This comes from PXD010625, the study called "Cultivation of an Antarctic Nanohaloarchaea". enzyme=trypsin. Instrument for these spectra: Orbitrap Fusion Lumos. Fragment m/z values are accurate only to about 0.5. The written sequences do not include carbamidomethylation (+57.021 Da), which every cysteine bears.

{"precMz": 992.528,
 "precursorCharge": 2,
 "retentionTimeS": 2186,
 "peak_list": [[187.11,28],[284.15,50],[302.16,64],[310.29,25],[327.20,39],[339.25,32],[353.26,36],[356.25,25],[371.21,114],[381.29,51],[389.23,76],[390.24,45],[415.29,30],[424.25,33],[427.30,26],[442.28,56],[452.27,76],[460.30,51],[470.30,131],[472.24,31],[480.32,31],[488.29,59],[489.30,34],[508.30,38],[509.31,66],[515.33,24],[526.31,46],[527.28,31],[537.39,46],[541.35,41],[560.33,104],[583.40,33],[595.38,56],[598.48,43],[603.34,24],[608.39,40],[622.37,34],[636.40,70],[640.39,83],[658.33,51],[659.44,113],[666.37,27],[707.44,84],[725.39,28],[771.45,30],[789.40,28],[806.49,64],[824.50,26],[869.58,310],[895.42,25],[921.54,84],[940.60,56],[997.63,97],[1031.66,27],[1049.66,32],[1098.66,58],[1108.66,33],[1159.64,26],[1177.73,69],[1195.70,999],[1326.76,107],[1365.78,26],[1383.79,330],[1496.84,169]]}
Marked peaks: 390.24 is y4, 489.30 is y5, 560.33 is y6, 659.44 is y7, 869.58 is y9, 940.60 is y10, 997.63 is y11, 1098.66 is y12, 1195.70 is y13, 598.48 is y13++, 1326.76 is y14, 1383.79 is y15, 1496.84 is y16, 302.16 is b3, 389.23 is b4, 488.29 is b5, 658.33 is b7, 789.40 is b8, 472.24 is y5-NH3, 1177.73 is y13-H2O, 1365.78 is y15-H2O, 284.15 is b3-H2O, 371.21 is b4-H2O, 470.30 is b5-H2O, 583.40 is b6-H2O, 640.39 is b7-H2O, 771.45 is b8-H2O, 460.30 is a5
Candidate: SVDSVIGMPTGAPIVAVDAGK (prob. 0.70); else SVDSVIGMPTGAPLVAVDAGK (prob. 0.25)